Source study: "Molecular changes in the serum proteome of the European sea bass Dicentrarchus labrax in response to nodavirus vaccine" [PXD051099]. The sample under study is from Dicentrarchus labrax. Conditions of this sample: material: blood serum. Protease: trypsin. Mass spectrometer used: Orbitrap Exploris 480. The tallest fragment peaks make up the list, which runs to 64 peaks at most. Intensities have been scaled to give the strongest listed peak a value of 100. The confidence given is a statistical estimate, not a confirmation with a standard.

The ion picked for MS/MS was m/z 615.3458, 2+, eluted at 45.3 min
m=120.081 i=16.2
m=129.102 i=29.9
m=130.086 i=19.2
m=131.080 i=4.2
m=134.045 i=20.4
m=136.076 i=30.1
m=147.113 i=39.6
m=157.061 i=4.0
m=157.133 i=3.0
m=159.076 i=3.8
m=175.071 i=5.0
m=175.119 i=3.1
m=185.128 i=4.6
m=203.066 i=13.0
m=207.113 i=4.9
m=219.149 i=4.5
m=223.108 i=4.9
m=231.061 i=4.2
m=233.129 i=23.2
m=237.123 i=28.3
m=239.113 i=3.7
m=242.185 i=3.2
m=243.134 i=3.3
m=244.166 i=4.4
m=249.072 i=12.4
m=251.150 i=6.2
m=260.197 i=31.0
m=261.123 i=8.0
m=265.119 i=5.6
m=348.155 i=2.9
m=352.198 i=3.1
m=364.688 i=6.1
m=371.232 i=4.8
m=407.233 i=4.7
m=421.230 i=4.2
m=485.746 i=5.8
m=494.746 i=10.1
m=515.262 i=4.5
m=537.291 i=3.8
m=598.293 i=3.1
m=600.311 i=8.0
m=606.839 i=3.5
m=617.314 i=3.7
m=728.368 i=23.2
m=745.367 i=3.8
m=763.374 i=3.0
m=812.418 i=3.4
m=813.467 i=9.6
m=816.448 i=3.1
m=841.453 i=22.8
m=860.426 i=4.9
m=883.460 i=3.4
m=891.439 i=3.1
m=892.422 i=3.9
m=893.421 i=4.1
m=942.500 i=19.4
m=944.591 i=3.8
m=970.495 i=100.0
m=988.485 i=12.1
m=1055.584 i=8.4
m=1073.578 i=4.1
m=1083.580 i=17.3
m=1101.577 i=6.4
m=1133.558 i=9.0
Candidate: SAVRGEQLEIK, probability 50% or SAVRGEQIEIK, probability 50%
Leucine and isoleucine cannot be told apart here.
Neutral mass: 1228.677 Da
Assignments, assuming the first:
ion	m/z
b9	970.495
y1	147.113
y2	260.197
y1-18	129.102
b7	728.368
b8	841.453
a9	942.500
y1-17	130.086
b10	1083.580
a10	1055.584
b6	600.311
b7(2+)	364.688
b9(2+)	485.746
y3-18	371.232
b8(2+)	421.230
a2	131.080
b2	159.076
precursor-17(2+)	606.839
int. LE	243.134
y2-18	242.185
y7	816.448